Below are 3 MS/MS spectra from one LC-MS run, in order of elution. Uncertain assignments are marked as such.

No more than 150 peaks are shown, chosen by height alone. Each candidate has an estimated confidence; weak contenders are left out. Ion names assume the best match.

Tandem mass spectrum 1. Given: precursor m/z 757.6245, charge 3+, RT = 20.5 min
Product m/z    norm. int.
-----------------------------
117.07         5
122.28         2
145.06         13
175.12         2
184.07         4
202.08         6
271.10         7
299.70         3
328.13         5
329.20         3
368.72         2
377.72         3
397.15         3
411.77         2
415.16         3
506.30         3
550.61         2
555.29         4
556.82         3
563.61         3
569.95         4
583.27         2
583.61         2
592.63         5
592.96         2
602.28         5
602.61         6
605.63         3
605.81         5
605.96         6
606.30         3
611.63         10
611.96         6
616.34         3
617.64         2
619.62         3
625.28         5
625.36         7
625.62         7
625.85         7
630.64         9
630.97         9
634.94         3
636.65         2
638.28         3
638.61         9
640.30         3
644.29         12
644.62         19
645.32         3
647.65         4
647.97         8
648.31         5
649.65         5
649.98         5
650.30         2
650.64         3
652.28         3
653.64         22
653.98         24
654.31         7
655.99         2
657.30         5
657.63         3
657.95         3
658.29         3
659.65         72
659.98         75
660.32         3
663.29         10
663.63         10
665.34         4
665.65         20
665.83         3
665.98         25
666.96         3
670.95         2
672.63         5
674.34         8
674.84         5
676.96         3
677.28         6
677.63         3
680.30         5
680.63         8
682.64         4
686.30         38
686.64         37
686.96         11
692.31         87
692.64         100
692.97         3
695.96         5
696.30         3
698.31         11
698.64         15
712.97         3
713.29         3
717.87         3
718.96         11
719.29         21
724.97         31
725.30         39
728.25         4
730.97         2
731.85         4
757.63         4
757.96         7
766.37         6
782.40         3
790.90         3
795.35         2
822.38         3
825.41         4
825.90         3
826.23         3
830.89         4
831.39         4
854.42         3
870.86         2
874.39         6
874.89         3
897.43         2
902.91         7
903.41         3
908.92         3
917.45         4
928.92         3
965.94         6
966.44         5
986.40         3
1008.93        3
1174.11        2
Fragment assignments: 175.12 [y1] | 329.20 [y3] | 299.70 [y5^2] | 555.29 [y9^2] | 605.81 [y10^2] | 674.34 [y11^2] | 731.85 [y12^2] | 145.06 [b2] | 202.08 [b3] | 377.72 [y7-H3PO4^2] | 506.30 [y9-H3PO4^2] | 556.82 [y10-H3PO4^2] | 625.36 [y11-H3PO4^2] | 665.34 [y11-H2O^2] | 665.83 [y11-NH3^2] | 766.37 [y13-H3PO4^2] | 830.89 [y14-H3PO4^2] | 870.86 [y14-H2O^2] | 874.39 [y15-H3PO4^2] | 902.91 [y16-H3PO4^2] | 986.40 [y17-H3PO4^2] | 184.07 [b3-H2O] | 271.10 [b4-H3PO4] | 328.13 [b5-H3PO4] | 415.16 [b6-H3PO4] | 826.23 [b9-H3PO4] | 117.07 [a2] | 724.97 [precursor-H3PO4^3] | 757.63 [precursor^3] | 674.84 [y11^2 13C] | 725.30 [precursor-H3PO4^3 13C] | 757.96 [precursor^3 13C] | 831.39 [y14-H3PO4^2 13C] | 874.89 [y15-H3PO4^2 13C] | 903.41 [y16-H3PO4^2 13C]
Putative peptide: SGGS[Phospho]GSES[Phospho]DHTTRSS[Phospho]LRGPR
Match confidence: 0.40
Could also be: SGGS[Phospho]GSES[Phospho]DHTTRS[Phospho]SLRGPR (0.35); SGGS[Phospho]GSES[Phospho]DHTT[Phospho]RSSLRGPR (0.10)
The peaks do not settle the modification site.
From protein: Segment polarity protein dishevelled homolog DVL-3 (DVL3, Q92997)

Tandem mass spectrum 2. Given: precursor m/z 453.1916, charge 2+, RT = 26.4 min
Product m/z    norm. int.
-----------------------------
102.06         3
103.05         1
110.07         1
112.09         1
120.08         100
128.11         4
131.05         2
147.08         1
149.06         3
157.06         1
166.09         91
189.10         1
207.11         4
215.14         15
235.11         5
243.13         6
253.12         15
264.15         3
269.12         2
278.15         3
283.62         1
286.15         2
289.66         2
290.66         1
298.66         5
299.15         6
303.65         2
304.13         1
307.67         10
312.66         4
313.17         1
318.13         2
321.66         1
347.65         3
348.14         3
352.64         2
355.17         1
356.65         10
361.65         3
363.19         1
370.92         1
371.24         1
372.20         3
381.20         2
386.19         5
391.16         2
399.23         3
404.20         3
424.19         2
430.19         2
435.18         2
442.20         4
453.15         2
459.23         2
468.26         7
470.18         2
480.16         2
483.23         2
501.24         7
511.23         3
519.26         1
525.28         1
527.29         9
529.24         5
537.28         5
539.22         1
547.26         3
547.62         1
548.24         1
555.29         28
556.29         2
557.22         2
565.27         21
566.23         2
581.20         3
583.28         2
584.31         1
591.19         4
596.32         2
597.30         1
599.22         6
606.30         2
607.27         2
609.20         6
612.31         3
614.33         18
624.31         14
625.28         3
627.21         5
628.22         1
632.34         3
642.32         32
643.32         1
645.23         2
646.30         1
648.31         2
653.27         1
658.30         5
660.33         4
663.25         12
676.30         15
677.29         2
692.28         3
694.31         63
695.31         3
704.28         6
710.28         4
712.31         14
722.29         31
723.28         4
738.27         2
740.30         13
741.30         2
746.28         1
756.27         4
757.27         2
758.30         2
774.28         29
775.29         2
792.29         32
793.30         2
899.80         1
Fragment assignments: 166.09 [y1] | 253.12 [y2] | 663.25 [y5] | 792.29 [y6] | 243.13 [b2] | 399.23 [b3] | 566.23 [b4] | 283.62 [b4^2] | 653.27 [b5] | 740.30 [b6] | 235.11 [y2-H2O] | 565.27 [y5-H3PO4] | 694.31 [y6-H3PO4] | 774.28 [y6-H2O] | 468.26 [b4-H3PO4] | 555.29 [b5-H3PO4] | 278.15 [b5-H3PO4^2] | 318.13 [b5-H2O^2] | 642.32 [b6-H3PO4] | 722.29 [b6-H2O] | 321.66 [b6-H3PO4^2] | 361.65 [b6-H2O^2] | 215.14 [a2] | 371.24 [a3] | 404.20 [precursor-H3PO4^2] | 286.15 [internal ER] | 453.15 [internal ERS[Phospho]] | 102.06 [imm(E)] | 112.09 [imm(R-NH3)] | 120.08 [imm(F)] | 556.29 [b5-H3PO4 13C] | 741.30 [b6 13C] | 775.29 [y6-H2O 13C] | 793.30 [y6 13C]
Putative peptide: IERS[Phospho]SSF
Match confidence: 0.98
Monoisotopic mass: 904.3692 Da | From protein: Segment polarity protein dishevelled homolog DVL-3 (DVL3, Q92997) | Termini: one end was not made by the enzyme

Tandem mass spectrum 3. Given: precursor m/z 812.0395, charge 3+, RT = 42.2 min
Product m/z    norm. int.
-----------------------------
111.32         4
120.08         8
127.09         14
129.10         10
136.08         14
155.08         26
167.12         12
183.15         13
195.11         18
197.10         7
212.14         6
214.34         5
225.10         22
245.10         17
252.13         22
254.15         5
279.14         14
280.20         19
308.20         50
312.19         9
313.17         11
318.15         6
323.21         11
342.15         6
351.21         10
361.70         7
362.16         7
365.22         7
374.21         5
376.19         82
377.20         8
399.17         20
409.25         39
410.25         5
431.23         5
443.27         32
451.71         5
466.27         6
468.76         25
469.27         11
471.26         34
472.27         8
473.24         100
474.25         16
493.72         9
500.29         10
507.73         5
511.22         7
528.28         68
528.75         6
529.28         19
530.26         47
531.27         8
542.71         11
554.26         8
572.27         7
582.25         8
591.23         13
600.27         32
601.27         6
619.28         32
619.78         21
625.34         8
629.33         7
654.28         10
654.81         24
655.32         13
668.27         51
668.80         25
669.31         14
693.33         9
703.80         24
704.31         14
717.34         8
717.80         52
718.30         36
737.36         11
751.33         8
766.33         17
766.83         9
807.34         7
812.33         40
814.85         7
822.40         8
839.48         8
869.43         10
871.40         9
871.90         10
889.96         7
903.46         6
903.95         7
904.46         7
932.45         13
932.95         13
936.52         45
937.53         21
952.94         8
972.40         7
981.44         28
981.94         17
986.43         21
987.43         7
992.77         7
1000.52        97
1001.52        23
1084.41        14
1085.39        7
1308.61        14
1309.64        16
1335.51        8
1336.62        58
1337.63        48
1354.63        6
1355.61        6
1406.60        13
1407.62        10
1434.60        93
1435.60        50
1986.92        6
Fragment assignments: 279.14 [y2] | 376.19 [y3] | 473.24 [y4] | 530.26 [y5] | 693.33 [y6] | 903.46 [y8] | 1000.52 [y9] | 225.10 [b2] | 362.16 [b3] | 600.27 [b5] | 1084.41 [b9] | 542.71 [b9^2] | 591.23 [b10^2] | 1335.51 [b12] | 668.27 [b12^2] | 1434.60 [b13] | 717.80 [b13^2] | 766.33 [b14^2] | 814.85 [b15^2] | 871.40 [b16^2] | 952.94 [b17^2] | 981.44 [b18^2] | 312.19 [y3-CH4SO] | 409.25 [y4-CH4SO] | 466.27 [y5-CH4SO] | 629.33 [y6-CH4SO] | 936.52 [y9-CH4SO] | 582.25 [b5-H2O] | 986.43 [b9-H3PO4] | 493.72 [b9-H3PO4^2] | 619.28 [b12-H3PO4^2] | 1336.62 [b13-H3PO4] | 668.80 [b13-H3PO4^2] | 717.34 [b14-H3PO4^2] | 822.40 [b16-H3PO4^2] | 903.95 [b17-H3PO4^2] | 932.45 [b18-H3PO4^2] | 197.10 [a2] | 572.27 [a5] | 1406.60 [a13] | 127.09 [internal GP-CO] | 155.08 [internal GP] | 167.12 [internal PP-CO] | 195.11 [internal PP] | 245.10 [internal PM[Oxidation]] | 252.13 [internal GPP] | 254.15 [internal PGV] | 308.20 [internal PPL] | 318.15 [internal YGP] | 342.15 [internal PPM[Oxidation]] | 351.21 [internal PPGV] | 374.21 [internal PLY] | 399.17 [internal GPPM[Oxidation]] | 431.23 [internal PLYG] | 471.26 [internal PPLY] | 528.28 [internal PPLYG] | 625.34 [internal PPLYGP] | 136.08 [imm(Y)] | 377.20 [y3 13C] | 410.25 [y4-CH4SO 13C] | 472.27 [internal PPLY 13C] | 474.25 [y4 13C] | 529.28 [internal PPLYG 13C] | 531.27 [y5 13C] | 601.27 [b5 13C] | 619.78 [b12-H3PO4^2 13C] | 718.30 [b13^2 13C] | 766.83 [b14^2 13C] | 871.90 [b16^2 13C] | 932.95 [b18-H3PO4^2 13C] | 937.53 [y9-CH4SO 13C] | 981.94 [b18^2 13C] | 987.43 [b9-H3PO4 13C] | 1001.52 [y9 13C] | 1337.63 [b13-H3PO4 13C] | 1435.60 [b13 13C]
Putative peptide: SHHTHPS[Phospho]YGPPGVPPLYGPPM[Oxidation]L
Match confidence: 0.98
Monoisotopic mass: 2433.0977 Da | From protein: Segment polarity protein dishevelled homolog DVL-3 (DVL3, Q92997) | Termini: one end was not made by the enzyme

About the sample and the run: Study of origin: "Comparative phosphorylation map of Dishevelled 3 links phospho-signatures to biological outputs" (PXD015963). The biological source of the sample is Homo sapiens. Cleavage enzyme: trypsin. Fragmentation: HCD; instrument: LTQ Orbitrap Elite.